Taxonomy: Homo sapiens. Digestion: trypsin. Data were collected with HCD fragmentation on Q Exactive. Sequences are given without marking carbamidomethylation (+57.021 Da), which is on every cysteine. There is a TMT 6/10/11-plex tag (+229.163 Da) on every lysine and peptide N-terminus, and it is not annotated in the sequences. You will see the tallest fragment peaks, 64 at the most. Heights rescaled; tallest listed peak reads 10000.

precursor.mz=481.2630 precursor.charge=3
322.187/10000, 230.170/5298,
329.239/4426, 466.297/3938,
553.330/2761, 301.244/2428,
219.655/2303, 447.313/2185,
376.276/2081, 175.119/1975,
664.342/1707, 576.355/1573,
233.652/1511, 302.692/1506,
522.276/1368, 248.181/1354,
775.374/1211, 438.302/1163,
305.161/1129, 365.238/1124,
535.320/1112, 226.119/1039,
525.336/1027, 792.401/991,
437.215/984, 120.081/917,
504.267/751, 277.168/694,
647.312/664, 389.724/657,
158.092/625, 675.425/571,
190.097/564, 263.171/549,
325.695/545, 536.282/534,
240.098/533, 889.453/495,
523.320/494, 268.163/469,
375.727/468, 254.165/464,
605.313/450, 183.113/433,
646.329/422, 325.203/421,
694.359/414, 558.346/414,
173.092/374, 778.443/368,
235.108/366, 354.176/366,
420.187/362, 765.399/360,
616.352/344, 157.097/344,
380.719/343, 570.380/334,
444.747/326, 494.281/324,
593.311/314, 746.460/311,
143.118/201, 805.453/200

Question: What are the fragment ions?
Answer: y1 175.119; y2 322.187; y3 437.215; y4 536.282; y5 664.342; y6 792.401; y7 889.453; b1 329.239; b2 466.297; b2^2+ 233.652; b3 553.330; b3^2+ 277.168; b4^2+ 325.695; b5 778.443; b5^2+ 389.724; y1-NH3 158.092; y2-NH3 305.161; y3-NH3 420.187; y5-H2O 646.329; y5-NH3 647.312; y6-NH3 775.374; b3-H2O 535.320; b3-H2O^2+ 268.163; b5-H2O^2+ 380.719; b6-H2O^2+ 444.747; b7-H2O^2+ 494.281; a1 301.244; a2 438.302; a3 525.336; int(PQ) 226.119; int(PQQ) 354.176; Imm-F 120.081; intact tag 230.170

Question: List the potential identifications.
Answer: VHSPQQVDFR
Match confidence: very strong
Also possible: -